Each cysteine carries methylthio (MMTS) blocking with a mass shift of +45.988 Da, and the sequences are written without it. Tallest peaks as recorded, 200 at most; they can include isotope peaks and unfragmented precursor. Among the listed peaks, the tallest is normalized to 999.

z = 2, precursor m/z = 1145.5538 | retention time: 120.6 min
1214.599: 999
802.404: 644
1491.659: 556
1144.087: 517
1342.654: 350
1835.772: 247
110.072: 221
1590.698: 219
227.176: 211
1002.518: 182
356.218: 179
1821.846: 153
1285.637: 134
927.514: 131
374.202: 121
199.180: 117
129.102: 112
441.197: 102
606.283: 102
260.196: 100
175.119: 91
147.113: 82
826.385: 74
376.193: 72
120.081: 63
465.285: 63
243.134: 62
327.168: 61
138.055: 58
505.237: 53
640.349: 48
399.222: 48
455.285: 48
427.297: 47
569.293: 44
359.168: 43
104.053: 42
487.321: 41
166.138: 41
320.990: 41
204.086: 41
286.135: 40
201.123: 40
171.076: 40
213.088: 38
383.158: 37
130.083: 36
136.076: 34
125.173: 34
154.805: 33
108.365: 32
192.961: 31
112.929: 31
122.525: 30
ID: ILEVGSTVCGAPDSLPVTENSR [0.99]
Modified residues: only the fixed ones; Elemental formula: C95H160N26O35S2; Precursor error: -2.2 ppm; Intensity explained: 57%; Backbone bonds with an ion: 13 of 21; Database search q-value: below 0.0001
Annotation: y1 at 175.119 | a2 at 199.180 | internal-TV at 201.123 | internal-PD at 213.088 | b2 at 227.176 | internal-LE at 243.134 | b3 at 356.218 | y3-NH3 at 359.168 | y3 at 376.193 | internal-LEVG at 399.222 | b4 at 455.285 | y4 at 505.237 | y5 at 606.283 | y7 at 802.404 | y9 at 1002.518 | y11 at 1214.599 | y12 at 1285.637 | y13 at 1342.654 | y14 at 1491.659

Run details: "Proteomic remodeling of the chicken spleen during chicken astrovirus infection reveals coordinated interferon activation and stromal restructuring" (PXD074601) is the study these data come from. The sample originates from Gallus gallus. Sample details: strain: specific-pathogen-free White Leghorn; material: spleen; time: 4 days post-infection. The protein sample was treated with trypsin for digestion. Measurements were performed with Q Exactive as the instrument.